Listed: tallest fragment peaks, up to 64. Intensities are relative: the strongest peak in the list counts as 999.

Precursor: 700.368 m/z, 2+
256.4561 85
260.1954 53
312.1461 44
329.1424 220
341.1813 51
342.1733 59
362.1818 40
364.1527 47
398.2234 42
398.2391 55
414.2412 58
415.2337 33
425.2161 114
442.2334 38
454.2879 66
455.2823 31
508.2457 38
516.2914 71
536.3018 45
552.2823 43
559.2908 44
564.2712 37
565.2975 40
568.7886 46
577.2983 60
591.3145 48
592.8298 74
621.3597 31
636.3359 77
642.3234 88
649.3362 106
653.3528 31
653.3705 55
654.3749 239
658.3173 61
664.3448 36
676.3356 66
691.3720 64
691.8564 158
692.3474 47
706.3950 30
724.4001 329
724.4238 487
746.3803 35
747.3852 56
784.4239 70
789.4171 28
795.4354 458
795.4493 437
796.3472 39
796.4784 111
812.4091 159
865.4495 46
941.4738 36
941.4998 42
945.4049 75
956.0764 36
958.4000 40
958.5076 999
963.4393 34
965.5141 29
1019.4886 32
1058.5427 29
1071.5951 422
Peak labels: 260.1954 is y2, 653.3705 is y5, 724.4001 is y6, 795.4493 is y7, 398.2234 is y7(2+), 958.5076 is y8, 1071.5951 is y9, 536.3018 is y9(2+), 329.1424 is b3, 442.2334 is b4, 676.3356 is b6, 636.3359 is y5-17, 941.4738 is y8-17, 658.3173 is b6-18, 691.3720 is precursor-18(2+), 691.8564 is precursor-17(2+), 342.1733 is internal AAQA
Suggested sequence: EAQLYAAQAH[Carbamidomethyl]LK
Posterior probability: 0.70
Other possibilities: something unlisted (0.30)
Neutral mass: 1398.721 Da

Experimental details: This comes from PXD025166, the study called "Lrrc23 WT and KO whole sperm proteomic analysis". Sampled organism(s): Mus musculus. Sample details: material: sperm; genotype: wild type; extract: urea lysate, trypsin digest. The digest was prepared with trypsin. Measured on timsTOF Pro.